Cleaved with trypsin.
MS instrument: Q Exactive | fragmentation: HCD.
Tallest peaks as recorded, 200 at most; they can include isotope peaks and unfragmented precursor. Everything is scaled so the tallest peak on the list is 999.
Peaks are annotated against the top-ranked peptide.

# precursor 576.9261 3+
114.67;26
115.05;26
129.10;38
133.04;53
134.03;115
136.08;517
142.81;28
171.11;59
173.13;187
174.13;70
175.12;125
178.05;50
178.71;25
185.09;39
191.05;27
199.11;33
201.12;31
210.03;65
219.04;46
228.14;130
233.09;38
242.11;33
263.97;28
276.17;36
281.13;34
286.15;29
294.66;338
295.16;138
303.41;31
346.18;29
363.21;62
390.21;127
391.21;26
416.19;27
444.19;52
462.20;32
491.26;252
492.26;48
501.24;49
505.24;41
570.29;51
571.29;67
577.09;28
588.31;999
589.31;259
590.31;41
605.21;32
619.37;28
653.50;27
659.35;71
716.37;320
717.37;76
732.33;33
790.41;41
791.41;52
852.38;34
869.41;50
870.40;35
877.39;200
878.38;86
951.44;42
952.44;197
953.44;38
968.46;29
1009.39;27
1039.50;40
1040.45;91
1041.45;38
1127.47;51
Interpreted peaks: none made
Candidates, best first: unassigned
Neutral mass: 1727.756 Da